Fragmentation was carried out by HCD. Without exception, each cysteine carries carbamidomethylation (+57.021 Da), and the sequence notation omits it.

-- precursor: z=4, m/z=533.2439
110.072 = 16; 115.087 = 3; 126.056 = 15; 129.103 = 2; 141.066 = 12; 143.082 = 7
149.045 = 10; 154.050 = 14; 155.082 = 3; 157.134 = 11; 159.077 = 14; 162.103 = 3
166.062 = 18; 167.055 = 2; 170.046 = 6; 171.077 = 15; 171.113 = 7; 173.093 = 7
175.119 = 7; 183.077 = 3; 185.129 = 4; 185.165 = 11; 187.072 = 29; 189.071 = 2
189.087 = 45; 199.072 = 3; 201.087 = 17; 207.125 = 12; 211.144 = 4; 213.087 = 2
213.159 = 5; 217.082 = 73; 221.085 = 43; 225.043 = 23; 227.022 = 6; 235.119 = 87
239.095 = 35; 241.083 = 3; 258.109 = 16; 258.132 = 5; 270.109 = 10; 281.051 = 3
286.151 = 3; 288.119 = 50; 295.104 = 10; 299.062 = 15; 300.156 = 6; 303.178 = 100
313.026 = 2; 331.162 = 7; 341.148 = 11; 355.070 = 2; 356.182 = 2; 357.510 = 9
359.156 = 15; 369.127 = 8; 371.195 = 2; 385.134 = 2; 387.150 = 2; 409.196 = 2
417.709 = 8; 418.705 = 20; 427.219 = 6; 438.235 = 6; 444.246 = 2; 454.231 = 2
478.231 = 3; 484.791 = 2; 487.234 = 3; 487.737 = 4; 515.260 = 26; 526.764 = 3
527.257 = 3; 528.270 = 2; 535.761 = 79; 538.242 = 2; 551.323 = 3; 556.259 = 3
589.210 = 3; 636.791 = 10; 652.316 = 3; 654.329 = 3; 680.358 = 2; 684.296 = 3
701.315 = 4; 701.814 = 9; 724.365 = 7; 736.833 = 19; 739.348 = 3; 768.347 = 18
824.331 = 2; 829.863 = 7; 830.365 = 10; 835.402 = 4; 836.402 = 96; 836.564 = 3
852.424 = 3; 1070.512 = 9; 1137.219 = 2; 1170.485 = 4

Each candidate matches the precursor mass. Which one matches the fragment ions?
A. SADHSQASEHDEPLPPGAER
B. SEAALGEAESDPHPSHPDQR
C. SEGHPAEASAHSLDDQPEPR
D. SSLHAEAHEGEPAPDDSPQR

B.

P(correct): 99%
Identified fragments: [(110.07, "immonium H"), (115.09, "int(AA-CO)"), (143.08, "int(AA)"), (157.13, "int(AL-CO)"), (159.08, "int(GE-CO)"), (171.11, "int(LG)"), (173.09, "int(EA-CO)"), (175.12, "y1"), (183.08, "int(EA-H2O)"), (185.13, "int(AL)"), (187.07, "int(GE)"), (189.09, "a2"), (199.07, "b2-H2O"), (201.09, "int(EA)"), (207.13, "int(PH-CO)"), (213.09, "int(DP)"), (217.08, "b2"), (235.12, "int(PH)"), (258.11, "int(GEA)"), (258.13, "y4 2+"), (270.11, "b3-H2O"), (286.15, "y2-NH3"), (288.12, "b3"), (300.16, "int(LGE)"), (303.18, "y2"), (331.16, "a4"), (341.15, "b4-H2O"), (357.51, "y9 3+"), (359.16, "b4"), (371.20, "int(ALGE)"), (387.15, "int(GEAE)"), (418.71, "y7 2+"), (454.23, "b5-H2O"), (478.23, "y8-H2O 2+"), (487.23, "y8 2+"), (515.26, "y4"), (535.76, "y9 2+"), (636.79, "y11 2+"), (652.32, "y5"), (701.32, "y12 2+"), (736.83, "y13 2+"), (739.35, "y6"), (829.86, "y15 2+"), (830.37, "y15 2+ M+1"), (836.40, "y7"), (1070.51, "y9")]